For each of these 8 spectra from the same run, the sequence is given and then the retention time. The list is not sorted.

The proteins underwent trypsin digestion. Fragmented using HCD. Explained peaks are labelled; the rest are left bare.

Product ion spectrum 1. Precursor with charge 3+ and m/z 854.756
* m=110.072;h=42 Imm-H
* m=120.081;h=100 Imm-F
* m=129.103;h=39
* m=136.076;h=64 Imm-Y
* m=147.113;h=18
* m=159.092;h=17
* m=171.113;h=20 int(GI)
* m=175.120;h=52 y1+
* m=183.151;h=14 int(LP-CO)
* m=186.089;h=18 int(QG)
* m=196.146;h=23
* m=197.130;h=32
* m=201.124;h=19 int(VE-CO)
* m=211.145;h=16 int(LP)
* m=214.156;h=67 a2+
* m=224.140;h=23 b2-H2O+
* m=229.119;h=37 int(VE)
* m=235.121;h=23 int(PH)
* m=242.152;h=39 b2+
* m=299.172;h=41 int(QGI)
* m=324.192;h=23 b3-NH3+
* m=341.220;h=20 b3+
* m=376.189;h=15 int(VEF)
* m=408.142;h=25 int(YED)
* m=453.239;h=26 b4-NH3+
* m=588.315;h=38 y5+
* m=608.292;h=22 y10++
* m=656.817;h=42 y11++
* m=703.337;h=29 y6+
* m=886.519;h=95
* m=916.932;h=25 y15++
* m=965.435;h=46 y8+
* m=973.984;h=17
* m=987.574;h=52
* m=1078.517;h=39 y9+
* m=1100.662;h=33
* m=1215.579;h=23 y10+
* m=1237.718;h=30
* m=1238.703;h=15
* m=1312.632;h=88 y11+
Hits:
- QLVEFLYEDLPHLFDDQGIDR (confident)
RT (min): 83.7

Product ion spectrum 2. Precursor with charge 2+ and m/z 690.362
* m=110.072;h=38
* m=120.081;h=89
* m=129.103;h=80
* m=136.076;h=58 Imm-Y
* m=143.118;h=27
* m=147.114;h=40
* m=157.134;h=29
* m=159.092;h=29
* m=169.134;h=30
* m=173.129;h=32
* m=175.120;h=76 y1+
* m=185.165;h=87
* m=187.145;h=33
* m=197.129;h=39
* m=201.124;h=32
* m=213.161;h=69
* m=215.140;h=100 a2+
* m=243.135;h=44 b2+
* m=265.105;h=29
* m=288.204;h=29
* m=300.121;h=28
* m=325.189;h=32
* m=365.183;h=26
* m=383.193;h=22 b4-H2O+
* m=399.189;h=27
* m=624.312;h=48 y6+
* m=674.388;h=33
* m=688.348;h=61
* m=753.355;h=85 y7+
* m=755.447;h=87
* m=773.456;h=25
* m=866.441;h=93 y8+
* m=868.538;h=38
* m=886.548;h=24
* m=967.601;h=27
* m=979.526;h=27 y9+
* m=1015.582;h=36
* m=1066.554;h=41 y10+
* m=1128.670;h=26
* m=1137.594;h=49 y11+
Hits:
- EIASLIESGAYAR (confident)
Likely also present: VLIQNNEQLELVKEEIR/3 at m/z 689.72, with 213.16 [b2+]; 288.20 [y2+]; 674.39 [y5+]; 773.46 [y6+]; 1015.58 [y8+]; 1128.67 [y9+]
RT (min): 47.4

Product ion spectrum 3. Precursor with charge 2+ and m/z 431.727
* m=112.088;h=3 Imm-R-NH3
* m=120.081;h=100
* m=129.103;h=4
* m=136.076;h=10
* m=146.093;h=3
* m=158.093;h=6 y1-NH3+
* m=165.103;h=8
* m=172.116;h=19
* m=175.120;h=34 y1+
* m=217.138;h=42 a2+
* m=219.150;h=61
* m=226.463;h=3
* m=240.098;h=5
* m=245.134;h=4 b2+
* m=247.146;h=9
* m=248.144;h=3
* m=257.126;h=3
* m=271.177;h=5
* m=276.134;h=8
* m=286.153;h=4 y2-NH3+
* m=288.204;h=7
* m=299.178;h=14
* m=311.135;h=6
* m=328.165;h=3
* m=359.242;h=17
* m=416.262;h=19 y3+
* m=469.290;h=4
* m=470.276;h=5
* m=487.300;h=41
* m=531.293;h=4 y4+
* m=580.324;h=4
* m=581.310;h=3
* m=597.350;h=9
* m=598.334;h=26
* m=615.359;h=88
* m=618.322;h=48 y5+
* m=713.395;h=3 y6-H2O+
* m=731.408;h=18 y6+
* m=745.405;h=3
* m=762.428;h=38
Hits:
- MLSDIQR (confident)
RT (min): 20.3

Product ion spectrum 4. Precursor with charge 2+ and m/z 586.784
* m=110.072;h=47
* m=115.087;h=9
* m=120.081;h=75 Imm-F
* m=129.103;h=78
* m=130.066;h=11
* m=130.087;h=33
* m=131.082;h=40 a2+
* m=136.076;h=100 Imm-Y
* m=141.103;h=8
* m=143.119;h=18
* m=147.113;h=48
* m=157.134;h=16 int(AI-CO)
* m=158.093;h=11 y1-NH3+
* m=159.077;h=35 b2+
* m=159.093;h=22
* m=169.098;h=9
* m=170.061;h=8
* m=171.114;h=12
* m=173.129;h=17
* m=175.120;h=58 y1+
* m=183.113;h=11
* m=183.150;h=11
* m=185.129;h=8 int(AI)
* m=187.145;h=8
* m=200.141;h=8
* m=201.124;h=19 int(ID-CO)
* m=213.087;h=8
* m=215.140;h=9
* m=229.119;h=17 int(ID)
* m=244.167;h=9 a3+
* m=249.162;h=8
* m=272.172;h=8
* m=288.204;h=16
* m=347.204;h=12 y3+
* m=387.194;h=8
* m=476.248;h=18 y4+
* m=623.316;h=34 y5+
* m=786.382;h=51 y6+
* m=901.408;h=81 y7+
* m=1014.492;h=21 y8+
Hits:
- SAIDYFEATR (confident)
RT (min): 42.2

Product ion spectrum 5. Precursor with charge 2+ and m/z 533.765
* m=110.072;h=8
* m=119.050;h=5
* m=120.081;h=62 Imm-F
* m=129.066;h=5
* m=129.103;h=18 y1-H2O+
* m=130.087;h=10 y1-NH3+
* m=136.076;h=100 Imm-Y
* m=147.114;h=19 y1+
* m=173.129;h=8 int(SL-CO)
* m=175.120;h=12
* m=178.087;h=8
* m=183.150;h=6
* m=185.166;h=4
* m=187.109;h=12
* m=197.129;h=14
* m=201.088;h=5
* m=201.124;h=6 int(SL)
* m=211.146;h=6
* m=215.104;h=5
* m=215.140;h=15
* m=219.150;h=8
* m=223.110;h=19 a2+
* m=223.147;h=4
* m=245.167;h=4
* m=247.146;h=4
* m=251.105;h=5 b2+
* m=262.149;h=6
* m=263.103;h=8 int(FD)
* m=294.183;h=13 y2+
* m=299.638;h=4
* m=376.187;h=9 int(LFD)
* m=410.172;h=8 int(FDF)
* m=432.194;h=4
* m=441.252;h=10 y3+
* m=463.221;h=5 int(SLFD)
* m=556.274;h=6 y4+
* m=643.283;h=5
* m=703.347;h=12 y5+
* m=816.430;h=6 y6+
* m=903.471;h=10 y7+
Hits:
- YSLFDFFK (confident)
RT (min): 77.1

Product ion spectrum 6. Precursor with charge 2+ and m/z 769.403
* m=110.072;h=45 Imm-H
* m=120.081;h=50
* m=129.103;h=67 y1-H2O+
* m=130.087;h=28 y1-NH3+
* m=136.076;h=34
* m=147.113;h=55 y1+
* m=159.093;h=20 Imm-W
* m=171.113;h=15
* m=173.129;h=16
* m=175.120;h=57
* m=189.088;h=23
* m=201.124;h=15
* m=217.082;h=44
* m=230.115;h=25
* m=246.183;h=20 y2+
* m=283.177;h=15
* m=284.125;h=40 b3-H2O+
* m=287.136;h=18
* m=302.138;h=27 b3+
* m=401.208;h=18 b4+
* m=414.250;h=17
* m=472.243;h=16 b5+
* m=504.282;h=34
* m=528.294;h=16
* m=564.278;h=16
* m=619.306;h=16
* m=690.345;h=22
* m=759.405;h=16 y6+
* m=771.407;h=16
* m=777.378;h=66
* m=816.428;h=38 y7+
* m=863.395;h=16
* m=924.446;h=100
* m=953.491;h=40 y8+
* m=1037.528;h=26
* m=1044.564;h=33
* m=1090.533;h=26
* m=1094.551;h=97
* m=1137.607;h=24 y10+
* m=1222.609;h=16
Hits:
- DSVVALHGPTWEVK (confident)
Likely also present: SETQGLFSADSIER/2 at m/z 770.37, with 175.12 [y1+]; 217.08 [b2+]; 504.28 [y4+]; 619.31 [y5+]; 690.35 [y6+]; 777.38 [y7+]; 924.45 [y8+]; 1037.53 [y9+]; 1094.55 [y10+]; 1222.61 [y11+]
RT (min): 43.0

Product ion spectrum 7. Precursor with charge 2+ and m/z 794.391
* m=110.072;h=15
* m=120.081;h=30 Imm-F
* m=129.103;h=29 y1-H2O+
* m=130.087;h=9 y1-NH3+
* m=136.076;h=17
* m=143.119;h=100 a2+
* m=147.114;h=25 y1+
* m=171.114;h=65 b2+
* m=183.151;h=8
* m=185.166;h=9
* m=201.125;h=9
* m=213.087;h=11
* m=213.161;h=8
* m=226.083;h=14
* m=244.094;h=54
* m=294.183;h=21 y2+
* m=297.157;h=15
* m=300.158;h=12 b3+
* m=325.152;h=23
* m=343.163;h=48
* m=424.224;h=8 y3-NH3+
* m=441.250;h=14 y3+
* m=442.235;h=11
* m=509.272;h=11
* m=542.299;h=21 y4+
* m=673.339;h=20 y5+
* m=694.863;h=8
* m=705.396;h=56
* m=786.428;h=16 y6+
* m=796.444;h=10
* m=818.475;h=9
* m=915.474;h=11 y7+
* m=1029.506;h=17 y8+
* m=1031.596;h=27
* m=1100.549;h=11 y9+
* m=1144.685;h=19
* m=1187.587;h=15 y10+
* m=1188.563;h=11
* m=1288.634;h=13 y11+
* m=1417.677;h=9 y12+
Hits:
- AVETSANELMTFFK (confident)
Likely also present: ENVVLGGVIPVGTGFK/2 at m/z 793.45, with 244.09 [b2+]; 343.16 [b3+]; 442.24 [b4+]; 509.27 [y5+]; 705.40 [y7+]; 1031.60 [y11+]; 1144.69 [y12+]
RT (min): 63.9

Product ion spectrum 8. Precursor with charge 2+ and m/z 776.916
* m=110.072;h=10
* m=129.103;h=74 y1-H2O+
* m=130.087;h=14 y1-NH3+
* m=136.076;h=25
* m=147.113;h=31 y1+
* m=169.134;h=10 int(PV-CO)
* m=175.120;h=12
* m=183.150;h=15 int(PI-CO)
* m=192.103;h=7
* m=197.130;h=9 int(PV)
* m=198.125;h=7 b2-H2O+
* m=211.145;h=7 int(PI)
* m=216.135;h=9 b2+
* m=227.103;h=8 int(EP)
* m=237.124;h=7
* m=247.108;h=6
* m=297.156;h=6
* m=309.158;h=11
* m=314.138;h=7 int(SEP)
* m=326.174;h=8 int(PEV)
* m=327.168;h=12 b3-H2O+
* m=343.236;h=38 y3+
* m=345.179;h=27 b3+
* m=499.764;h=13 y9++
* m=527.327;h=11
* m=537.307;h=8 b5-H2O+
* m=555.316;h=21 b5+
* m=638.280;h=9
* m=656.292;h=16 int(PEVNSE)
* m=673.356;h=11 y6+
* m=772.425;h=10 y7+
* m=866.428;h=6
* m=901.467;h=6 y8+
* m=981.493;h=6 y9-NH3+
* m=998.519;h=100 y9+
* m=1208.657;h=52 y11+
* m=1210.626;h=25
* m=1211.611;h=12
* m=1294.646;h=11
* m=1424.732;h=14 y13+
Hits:
- KSEPIPEVNSEPVK (confident)
RT (min): 23.1